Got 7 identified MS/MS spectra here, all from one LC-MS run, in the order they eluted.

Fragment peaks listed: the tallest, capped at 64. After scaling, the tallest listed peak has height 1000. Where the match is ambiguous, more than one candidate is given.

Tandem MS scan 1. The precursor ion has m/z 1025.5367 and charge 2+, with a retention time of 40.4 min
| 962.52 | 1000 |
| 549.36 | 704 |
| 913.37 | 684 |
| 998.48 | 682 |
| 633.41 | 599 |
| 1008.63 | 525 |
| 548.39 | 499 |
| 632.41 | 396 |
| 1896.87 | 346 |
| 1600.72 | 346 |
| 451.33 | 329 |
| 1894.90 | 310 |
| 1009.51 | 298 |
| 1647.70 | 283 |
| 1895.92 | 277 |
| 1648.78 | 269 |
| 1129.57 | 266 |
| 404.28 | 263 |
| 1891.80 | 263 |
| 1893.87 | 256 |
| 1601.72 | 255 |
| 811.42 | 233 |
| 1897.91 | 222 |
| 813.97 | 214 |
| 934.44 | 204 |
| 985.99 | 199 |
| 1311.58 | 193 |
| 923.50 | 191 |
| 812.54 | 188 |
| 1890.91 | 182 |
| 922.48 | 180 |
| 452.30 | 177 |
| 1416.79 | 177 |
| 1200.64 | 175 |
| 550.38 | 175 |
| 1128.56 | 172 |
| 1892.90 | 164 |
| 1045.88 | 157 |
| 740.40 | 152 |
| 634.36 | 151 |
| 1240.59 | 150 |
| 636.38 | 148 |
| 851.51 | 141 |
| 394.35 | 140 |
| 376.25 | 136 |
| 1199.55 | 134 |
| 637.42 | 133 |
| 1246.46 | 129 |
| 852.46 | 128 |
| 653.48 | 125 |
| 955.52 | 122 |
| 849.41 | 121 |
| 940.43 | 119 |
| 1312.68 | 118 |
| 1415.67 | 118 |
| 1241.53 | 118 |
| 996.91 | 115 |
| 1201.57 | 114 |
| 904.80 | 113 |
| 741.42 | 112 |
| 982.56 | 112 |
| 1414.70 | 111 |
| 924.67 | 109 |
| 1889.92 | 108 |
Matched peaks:
mz,ion
451.33,y1 +K[TMTpro]
653.48,y3 +SD
740.40,y4 +S
811.42,y5 +A
940.43,y6 +E
1128.56,y8 +ST
1199.55,y9 +A
1414.70,y11 +SQ
404.28,b1 +[TMTpro]-V
636.38,b3 +TM
851.51,b5 +SQ
922.48,b6 +A
548.39,y2-H2O
549.36,y2-NH3
923.50,y6-NH3
376.25,a1
550.38,y2-NH3 isotope
924.67,y6-NH3 isotope
1415.67,y11 isotope
Ranking:
#1 [TMTpro]-VTMSQASTEASSDK[TMTpro] (confidence 99%)
Calculated monoisotopic mass: 2049.0545 Da; Backbone bonds with an ion: 9 of 13; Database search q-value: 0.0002; Protein match: Protein-arginine deiminase type-2 (PADI2, Q9Y2J8); Protein positions: 79-92; Taxon: Homo sapiens; Order not fixed by the main ion series: T2-M3, S4-Q5, S7-T8, S12-D13

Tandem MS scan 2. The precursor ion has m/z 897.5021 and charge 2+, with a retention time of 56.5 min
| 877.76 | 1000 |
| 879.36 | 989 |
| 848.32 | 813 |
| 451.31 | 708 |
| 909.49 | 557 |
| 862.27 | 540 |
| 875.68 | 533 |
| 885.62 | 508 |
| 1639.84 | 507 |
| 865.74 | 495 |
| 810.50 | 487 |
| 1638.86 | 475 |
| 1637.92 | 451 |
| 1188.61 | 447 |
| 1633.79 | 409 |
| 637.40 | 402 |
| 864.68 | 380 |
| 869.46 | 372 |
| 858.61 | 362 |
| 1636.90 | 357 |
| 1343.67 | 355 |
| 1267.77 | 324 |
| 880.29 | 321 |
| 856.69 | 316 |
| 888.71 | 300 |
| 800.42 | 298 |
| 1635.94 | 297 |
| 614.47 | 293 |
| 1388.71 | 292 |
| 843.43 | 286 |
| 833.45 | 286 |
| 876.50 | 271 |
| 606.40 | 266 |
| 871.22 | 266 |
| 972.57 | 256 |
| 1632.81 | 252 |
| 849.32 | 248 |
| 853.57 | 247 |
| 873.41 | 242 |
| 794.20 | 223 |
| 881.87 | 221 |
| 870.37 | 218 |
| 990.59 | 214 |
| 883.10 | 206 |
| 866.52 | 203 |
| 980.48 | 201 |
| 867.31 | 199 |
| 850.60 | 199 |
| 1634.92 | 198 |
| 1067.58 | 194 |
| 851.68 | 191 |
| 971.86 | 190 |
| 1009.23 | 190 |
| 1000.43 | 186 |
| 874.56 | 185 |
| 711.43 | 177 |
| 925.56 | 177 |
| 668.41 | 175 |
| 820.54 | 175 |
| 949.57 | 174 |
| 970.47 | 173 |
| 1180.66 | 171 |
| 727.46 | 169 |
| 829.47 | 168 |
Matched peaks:
mz,ion
451.31,y1 +K[TMTpro]
614.47,y2 +Y
727.46,y3 +L
885.62,y5 +GT
1000.43,y6 +D
1188.61,y8 +GM
1388.71,y10 +TV
606.40,b3 +[TMTpro]-TTV
909.49,b6 +GMD
1067.58,b8 +GT
1180.66,b9 +L
1343.67,b10 +Y
810.50,y4-H2O
888.71,prec-H2O²⁺
Ranking:
#1 [TMTpro]-TTVGMDGTLYK[TMTpro] (confidence 99%)
Calculated monoisotopic mass: 1792.9890 Da; Backbone bonds with an ion: 7 of 10; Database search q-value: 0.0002; Protein match: Hexokinase HKDC1 (HKDC1, Q2TB90); Protein positions: 408-418; Taxon: Homo sapiens; Order not fixed by the main ion series: T2-V3, G4-M5, G7-T8

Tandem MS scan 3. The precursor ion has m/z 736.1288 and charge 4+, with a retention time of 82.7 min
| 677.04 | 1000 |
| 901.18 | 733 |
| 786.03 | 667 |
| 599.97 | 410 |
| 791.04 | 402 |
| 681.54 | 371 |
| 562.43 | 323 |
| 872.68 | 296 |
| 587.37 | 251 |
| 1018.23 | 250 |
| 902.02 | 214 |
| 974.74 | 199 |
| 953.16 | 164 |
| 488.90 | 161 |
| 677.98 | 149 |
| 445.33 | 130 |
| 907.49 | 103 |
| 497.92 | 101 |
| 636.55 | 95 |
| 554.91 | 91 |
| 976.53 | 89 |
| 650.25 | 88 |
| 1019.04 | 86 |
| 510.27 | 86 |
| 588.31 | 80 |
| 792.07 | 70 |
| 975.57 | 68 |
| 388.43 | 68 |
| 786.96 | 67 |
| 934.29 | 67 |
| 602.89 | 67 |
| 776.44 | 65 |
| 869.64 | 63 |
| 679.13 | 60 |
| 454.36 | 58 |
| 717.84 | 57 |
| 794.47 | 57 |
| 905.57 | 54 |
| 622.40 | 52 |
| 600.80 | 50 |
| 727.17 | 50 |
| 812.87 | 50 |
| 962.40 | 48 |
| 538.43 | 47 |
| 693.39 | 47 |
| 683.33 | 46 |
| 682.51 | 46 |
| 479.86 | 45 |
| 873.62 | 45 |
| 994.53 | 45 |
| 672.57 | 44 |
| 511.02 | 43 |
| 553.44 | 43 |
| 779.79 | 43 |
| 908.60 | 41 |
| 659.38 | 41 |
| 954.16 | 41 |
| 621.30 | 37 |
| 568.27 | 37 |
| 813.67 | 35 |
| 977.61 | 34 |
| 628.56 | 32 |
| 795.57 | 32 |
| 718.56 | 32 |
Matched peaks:
mz,ion
554.91,y9²⁺
677.04,y11²⁺ +PF
791.04,y13²⁺ +LD
872.68,y14²⁺ +Y
901.18,y15²⁺ +G
974.74,y16²⁺ +F
650.25,y16³⁺
1018.23,y17²⁺ +S
622.40,b3 +[TMTpro]-STE
693.39,b4 +A
794.47,b5 +T
907.49,b6 +L
599.97,b9²⁺ +SFG
681.54,b10²⁺ +Y
776.44,b5-H2O
976.53,b7-H2O
908.60,b6 isotope
977.61,b7-H2O isotope
Ranking:
#1 [TMTpro]-STEATLSFGYLDPFPPEERPEVR (confidence 99%)
Calculated monoisotopic mass: 2940.4830 Da; Backbone bonds with an ion: 10 of 22; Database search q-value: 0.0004; Protein match: Contactin-1 (CNTN1, Q12860); Protein positions: 125-147; Taxon: Homo sapiens; Order not fixed by the main ion series: S1-E3, L11-D12, P13-F14, P15-R23

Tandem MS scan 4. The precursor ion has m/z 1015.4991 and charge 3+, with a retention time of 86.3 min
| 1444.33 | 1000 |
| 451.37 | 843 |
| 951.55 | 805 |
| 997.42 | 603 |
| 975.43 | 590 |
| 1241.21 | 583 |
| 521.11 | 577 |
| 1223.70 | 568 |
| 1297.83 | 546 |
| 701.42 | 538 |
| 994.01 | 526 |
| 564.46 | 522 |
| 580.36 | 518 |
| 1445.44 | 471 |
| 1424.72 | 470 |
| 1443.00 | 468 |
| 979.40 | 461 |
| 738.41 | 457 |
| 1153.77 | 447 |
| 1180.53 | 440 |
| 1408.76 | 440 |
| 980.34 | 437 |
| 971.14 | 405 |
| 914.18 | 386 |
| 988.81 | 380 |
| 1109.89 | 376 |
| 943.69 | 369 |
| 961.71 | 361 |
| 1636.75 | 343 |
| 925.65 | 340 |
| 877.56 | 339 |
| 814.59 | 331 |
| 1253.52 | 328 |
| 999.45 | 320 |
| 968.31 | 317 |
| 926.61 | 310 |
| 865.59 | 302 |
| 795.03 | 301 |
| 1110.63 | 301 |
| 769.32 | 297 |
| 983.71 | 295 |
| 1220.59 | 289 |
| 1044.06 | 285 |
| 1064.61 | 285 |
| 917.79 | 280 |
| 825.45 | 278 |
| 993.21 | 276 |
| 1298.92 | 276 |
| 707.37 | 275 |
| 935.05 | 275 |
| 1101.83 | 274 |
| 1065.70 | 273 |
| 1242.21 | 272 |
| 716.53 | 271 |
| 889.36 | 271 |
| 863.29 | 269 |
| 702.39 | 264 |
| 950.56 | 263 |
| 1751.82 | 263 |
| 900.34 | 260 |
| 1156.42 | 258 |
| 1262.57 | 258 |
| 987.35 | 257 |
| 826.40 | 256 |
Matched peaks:
mz,ion
451.37,y1 +K[TMTpro]
564.46,y2 +I
701.42,y3 +H
814.59,y4 +L
961.71,y5 +F
1408.76,y9
707.37,b3 +[TMTpro]-WTD
950.56,b5 +QD
1180.53,b7 +DD
1424.72,b9 +ED
769.32,b10²⁺ +L
1636.75,b11 +V
1751.82,b12 +D
1241.21,b18²⁺
1297.83,b19²⁺ +I
943.69,y5-H2O
702.39,y3 isotope
Ranking:
#1 [TMTpro]-WTDQDDDEDLVDTC[Carbamidomethyl]AFLHIK[TMTpro] (confidence 99%)
Calculated monoisotopic mass: 3043.4730 Da; Backbone bonds with an ion: 12 of 19; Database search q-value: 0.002; Order not fixed by the main ion series: W1-D3, Q4-D5, E8-D9, T13-A15

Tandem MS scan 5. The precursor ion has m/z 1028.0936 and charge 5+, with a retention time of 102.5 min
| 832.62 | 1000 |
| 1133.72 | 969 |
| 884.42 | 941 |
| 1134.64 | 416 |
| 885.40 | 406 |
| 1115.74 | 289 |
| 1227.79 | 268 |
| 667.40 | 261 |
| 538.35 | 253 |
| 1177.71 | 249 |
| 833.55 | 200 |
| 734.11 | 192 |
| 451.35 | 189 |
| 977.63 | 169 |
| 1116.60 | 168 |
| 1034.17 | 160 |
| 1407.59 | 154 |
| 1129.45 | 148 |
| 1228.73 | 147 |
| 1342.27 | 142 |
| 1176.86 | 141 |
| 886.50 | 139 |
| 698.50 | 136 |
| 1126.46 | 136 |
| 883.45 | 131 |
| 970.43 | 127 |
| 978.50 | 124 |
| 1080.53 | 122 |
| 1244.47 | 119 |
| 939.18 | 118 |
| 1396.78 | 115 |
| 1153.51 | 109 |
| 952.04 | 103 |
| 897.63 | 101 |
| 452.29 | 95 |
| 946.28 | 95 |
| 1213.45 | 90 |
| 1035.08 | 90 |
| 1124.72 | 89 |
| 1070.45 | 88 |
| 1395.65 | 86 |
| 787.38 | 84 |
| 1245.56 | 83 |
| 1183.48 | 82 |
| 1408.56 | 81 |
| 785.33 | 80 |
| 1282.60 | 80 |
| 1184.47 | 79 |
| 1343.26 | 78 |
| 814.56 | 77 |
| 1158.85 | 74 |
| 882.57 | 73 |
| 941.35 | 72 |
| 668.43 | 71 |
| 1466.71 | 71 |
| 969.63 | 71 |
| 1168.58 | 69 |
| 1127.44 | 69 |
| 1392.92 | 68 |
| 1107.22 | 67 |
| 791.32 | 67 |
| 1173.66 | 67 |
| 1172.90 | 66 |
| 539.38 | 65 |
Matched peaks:
mz,ion
451.35,y1 +K[TMTpro]
538.35,y2 +S
667.40,y3 +E
883.45,y5 +SE
970.43,y6 +S
832.62,y12²⁺
939.18,y14²⁺ +NV
1133.72,y17²⁺ +PYE
1227.79,y19²⁺ +TS
1396.78,y22²⁺ +PQI
785.33,b4
884.42,b5 +V
1080.53,b7 +PV
1282.60,b9 +SD
1395.65,b10 +L
698.50,b10²⁺
1466.71,b11 +A
977.63,b15²⁺
1034.17,b16²⁺ +I
1342.27,b21²⁺
1392.92,b22²⁺ +T
668.43,y3 isotope
885.40,b5 isotope
Ranking:
#1 [TMTpro]-FSMDVPVSDLAENDEIYDPQITSPYENVPSQSFFSSEESK[TMTpro] (confidence 90%)
Calculated monoisotopic mass: 5135.4255 Da; Backbone bonds with an ion: 19 of 39; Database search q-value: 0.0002; Protein match: Ankyrin-2 (ANK2, Q01484); Protein positions: 2904-2943; Taxon: Homo sapiens; Order not fixed by the main ion series: F1-D4, P6-V7, S8-D9, E12-E15, Y17-D18, P19-I21, P24-E26, N27-V28, P29-F34, S36-E37

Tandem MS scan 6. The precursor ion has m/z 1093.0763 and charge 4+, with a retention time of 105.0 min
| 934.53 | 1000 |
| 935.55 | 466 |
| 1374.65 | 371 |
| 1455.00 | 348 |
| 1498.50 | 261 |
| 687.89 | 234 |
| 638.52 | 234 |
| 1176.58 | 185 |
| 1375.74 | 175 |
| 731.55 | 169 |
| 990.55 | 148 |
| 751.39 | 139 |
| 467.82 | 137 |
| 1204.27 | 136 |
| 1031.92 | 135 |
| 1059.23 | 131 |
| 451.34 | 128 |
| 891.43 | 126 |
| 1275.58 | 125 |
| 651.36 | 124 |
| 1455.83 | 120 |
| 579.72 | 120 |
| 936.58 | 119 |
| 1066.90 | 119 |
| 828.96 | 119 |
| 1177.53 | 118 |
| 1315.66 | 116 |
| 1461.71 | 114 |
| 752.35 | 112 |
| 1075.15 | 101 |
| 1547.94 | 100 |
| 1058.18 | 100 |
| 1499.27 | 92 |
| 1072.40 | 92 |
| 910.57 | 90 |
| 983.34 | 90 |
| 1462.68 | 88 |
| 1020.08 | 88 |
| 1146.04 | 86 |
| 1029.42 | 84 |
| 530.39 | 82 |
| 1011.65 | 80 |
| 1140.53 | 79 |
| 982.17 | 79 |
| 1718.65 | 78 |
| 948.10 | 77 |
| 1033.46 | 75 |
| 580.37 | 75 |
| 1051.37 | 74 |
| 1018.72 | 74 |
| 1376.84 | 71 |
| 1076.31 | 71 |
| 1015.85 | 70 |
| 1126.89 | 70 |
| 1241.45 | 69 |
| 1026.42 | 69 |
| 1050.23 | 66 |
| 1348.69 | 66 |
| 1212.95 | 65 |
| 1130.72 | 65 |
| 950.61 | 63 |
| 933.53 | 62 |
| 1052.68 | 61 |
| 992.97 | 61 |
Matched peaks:
mz,ion
451.34,y1 +K[TMTpro]
651.36,y3 +TV
934.53,y6 +PSV
467.82,y6²⁺
982.17,y16²⁺
1455.00,y25²⁺
1498.50,y26²⁺ +S
1547.94,y27²⁺ +V
891.43,b5
990.55,b6 +V
1176.58,b8 +SV
638.52,b9²⁺ +V
1374.65,b10 +V
687.89,b10²⁺
1461.71,b11 +S
731.55,b11²⁺
910.57,b14²⁺ +PNF
1204.27,b20²⁺
1275.58,b9 or y22²⁺
935.55,y6 isotope
1177.53,b8 isotope
1375.74,b10 isotope
1462.68,b11 isotope
Ranking:
#1 [TMTpro]-EDDLNVSVVVSPNFDSVSQATDVEVGTDLVPSVTVK[TMTpro] (confidence 90%)
Calculated monoisotopic mass: 4368.2721 Da; Backbone bonds with an ion: 11 of 35; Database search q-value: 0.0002; Protein match: Protein PTHB1 (BBS9, Q3SYG4); Protein positions: 408-443; Taxon: Homo sapiens; Order not fixed by the main ion series: E1-N5, S7-V8, P12-F14, D15-A20, T21-V30, P31-V33, T34-V35

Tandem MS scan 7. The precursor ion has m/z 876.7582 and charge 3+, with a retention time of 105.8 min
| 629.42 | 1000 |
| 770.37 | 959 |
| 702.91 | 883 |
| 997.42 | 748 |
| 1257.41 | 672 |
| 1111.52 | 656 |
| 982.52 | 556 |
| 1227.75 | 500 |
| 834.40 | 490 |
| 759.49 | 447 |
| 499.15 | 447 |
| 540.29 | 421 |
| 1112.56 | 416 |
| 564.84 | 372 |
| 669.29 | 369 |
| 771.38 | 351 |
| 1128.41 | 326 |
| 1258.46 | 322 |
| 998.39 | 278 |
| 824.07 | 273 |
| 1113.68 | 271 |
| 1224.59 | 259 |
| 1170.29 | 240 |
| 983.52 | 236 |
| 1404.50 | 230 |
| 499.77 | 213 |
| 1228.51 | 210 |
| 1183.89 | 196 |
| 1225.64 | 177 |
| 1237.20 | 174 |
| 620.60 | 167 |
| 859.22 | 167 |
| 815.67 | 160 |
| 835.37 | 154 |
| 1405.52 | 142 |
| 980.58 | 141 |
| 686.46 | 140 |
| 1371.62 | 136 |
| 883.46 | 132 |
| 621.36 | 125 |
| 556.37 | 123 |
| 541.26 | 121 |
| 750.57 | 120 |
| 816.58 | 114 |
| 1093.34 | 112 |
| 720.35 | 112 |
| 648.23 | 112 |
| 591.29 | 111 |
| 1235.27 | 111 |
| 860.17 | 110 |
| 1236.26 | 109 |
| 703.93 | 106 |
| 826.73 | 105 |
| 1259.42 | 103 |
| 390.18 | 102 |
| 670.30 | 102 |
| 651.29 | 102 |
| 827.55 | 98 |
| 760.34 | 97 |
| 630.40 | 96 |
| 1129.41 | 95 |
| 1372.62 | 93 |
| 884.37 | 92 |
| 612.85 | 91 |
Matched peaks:
mz,ion
540.29,y4
669.29,y5 +E
770.37,y6 +T
883.46,y7 +L
982.52,y8 +V
1111.52,y9 +E
556.37,y9²⁺
1224.59,y10 +L
612.85,y10²⁺
1371.62,y11 +F
686.46,y11²⁺
591.29,b3 +[TMTpro]-NGD
720.35,b4 +E
834.40,b5 +N
997.42,b6 +Y
1128.41,b7 +M
564.84,b7²⁺
1257.41,b8 +E
629.42,b8²⁺
1404.50,b9 +F
702.91,b9²⁺
759.49,b10²⁺ +L
824.07,b11²⁺ +E
980.58,b14²⁺ +VLT
1170.29,b17²⁺ +EHL
1227.75,b18²⁺ +D
651.29,y5-H2O
541.26,y4 isotope
670.30,y5 isotope
771.38,y6 isotope
835.37,b5 isotope
884.37,y7 isotope
983.52,y8 isotope
998.39,b6 isotope
1112.56,y9 isotope
1129.41,b7 isotope
1225.64,y10 isotope
1258.46,b8 isotope
1372.62,y11 isotope
1405.52,b9 isotope
Ranking:
#1 [TMTpro]-NGDENYMEFLEVLTEHLDR (confidence 99%)
Calculated monoisotopic mass: 2627.2498 Da; Backbone bonds with an ion: 15 of 18; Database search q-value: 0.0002; Protein match: Solute carrier family 12 member 5 (SLC12A5, Q9H2X9); Protein positions: 1105-1123; Taxon: Homo sapiens; Order not fixed by the main ion series: N1-D3, H16-L17

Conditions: The sample was obtained from Homo sapiens. Experimental condition: material: retina (macular punch inferior to fovea); mixed in multiplex: post-mortem interval 12 h and 18 h, 7 donors; fraction: high pH fraction 24% acetonitrile. Protein digestion was performed with trypsin. How were the spectra acquired? On Orbitrap Eclipse, using CID. Fragment masses are of low resolution, good to about 0.5 m/z.